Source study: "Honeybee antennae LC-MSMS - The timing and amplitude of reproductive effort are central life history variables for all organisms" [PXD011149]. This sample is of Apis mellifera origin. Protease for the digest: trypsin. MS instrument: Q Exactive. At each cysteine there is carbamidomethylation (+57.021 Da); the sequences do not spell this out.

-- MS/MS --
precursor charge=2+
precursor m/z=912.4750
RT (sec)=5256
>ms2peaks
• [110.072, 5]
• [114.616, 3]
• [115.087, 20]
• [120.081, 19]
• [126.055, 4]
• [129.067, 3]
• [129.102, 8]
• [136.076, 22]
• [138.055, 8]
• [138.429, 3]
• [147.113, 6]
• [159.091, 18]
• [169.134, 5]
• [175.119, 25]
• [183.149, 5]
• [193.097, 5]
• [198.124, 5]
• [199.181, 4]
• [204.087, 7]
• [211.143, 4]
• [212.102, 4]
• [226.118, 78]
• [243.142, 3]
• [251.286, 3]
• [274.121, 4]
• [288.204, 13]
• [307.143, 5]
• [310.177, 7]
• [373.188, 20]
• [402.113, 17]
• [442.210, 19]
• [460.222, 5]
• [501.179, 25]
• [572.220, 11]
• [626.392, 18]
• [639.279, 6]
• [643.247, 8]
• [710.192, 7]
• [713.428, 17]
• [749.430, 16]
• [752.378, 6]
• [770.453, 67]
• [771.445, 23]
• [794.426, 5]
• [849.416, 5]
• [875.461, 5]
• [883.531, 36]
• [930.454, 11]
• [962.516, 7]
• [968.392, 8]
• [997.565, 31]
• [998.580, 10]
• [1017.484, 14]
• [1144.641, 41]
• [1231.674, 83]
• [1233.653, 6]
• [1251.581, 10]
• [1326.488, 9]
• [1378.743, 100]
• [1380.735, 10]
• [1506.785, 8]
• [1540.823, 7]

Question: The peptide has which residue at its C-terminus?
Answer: The residue is arginine (R).

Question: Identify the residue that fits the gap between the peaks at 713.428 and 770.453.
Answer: Subtraction gives 57.025, which matches the residue mass of glycine (G) (57.021).

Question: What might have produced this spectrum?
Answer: GYPQFSFNLGSGPAIIR
Certainty: almost certain, 99%
Alternative assignments: none in contention

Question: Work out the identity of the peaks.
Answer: y1 (175.12), y2 (288.20), y6 (626.39), y7 (713.43), y8 (770.45), y9 (883.53), y10 (997.57), y11 (1144.64), y12 (1231.67), y13 (1378.74), y14 (1506.79), y16-NH3^2+ (875.46), a2 (193.10), PQ-CO internal (198.12), PQ internal (226.12), PQF internal (373.19), immonium F (120.08), immonium Y (136.08)

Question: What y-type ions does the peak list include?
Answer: y1, y2, y6, y7, y8, y9, y10, y11, y12, y13 and y14.

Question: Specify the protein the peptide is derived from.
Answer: Basement membrane-specific heparan sulfate proteoglycan core protein isoform X32 (LOC409722, A0A7M7MMJ1), residues 3428 to 3444.

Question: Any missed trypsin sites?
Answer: None present.

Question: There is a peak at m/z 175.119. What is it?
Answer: Peak at m/z 175.119, assigned y1: the last residue (R), charge 1+.